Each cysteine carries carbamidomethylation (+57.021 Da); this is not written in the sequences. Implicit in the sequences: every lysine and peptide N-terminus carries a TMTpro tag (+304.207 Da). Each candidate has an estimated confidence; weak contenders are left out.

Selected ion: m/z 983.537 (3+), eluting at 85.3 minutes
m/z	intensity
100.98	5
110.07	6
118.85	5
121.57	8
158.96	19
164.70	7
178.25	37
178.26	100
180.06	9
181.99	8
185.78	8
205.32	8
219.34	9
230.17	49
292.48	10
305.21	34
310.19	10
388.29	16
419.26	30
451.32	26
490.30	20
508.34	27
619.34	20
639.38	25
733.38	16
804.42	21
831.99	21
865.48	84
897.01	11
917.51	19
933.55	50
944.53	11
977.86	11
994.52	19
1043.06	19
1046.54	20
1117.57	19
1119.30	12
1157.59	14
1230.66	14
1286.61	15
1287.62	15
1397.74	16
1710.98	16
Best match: NAENAIEALKEYEPEMGK
Certainty: 99%
Mods: only the fixed ones
Chemical formula: C111[13C]21H213N25[15N]6O41S
Calculated monoisotopic mass: 2947.5783 Da
Matched intensity: 51%
Bond coverage: 16 of 17
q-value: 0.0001
Peak assignments:
100.98	5	?
110.07	6	?
118.85	5	?
121.57	8	?
158.96	19	?
164.70	7	?
178.25	37	?
178.26	100	?
180.06	9	?
181.99	8	?
185.78	8	?
205.32	8	?
219.34	9	?
230.17	49	?
292.48	10	?
305.21	34	tag ion
310.19	10	?
388.29	16	?
419.26	30	b1
451.32	26	y1
490.30	20	b2
508.34	27	y2
619.34	20	b3
639.38	25	y3
733.38	16	b4
804.42	21	b5
831.99	21	b10(2+)
865.48	84	y5
897.01	11	?
917.51	19	b6
933.55	50	?
944.53	11	?
977.86	11	precursor-NH3(3+)
994.52	19	y6
1043.06	19	?
1046.54	20	b7
1117.57	19	b8
1119.30	12	?
1157.59	14	y7
1230.66	14	b9
1286.61	15	y8
1287.62	15	y8 isotope
1397.74	16	?
1710.98	16	?

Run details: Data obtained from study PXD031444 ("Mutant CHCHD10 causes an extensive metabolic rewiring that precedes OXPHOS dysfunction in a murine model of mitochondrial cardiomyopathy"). Sample origin: Mus musculus. Sample conditions: material: heart. Peptides were produced with trypsin as the protease. Fragmentation was carried out by HCD, with Orbitrap Fusion Lumos as the instrument.